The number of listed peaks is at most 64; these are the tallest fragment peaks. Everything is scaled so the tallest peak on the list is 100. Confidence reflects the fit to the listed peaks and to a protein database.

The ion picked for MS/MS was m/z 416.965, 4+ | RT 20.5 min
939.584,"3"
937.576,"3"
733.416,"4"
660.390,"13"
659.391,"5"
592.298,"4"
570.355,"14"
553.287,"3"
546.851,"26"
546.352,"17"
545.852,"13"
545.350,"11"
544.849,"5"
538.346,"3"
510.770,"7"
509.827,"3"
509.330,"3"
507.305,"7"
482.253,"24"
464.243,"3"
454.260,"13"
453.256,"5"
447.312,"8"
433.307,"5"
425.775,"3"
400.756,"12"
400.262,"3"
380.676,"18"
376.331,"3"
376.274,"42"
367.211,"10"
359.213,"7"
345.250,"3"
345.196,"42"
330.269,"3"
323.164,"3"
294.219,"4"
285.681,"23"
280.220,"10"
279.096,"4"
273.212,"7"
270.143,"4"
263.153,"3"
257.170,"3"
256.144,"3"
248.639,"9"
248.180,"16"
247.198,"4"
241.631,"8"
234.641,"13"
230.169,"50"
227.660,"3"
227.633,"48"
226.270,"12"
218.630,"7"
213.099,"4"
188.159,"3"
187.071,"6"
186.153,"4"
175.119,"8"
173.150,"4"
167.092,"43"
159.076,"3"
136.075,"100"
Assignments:
376.274 y1
570.355 y2
285.681 y2 2+
733.416 y3
367.211 y3 2+
453.256 y5 2+
510.770 y6 2+
592.298 y7 2+
345.196 b1
482.253 b2
241.631 b2 2+
323.164 b3 2+
380.676 b4 2+
464.243 b2-H2O
454.260 a2
159.076 int(DA-CO)
187.071 int(DA)
279.096 int(YD)
136.075 Imm-Y
230.169 whole tag
Best hit: (tmt)-DHYDATYH(cam)K(tmt), 0.90
Modified residues: a TMT 6/10/11-plex tag on the N-terminus, carbamidomethylation on H8 and a TMT 6/10/11-plex tag on K9 | Intensity explained: 50% | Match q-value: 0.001 | Observed mass: 1663.831 Da

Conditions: organism=Homo sapiens. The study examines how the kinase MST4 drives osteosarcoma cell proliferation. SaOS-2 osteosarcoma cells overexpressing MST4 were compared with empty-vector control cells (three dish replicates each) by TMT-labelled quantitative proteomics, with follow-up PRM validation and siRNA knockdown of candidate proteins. Conditions of this sample: strain: SaOS-2; material: osteosarcoma cells; tmt mix: MST4 overexpression and empty vector control, three replicates each. The peptides result from digestion with trypsin. MS instrument: Orbitrap Fusion | fragmentation: HCD.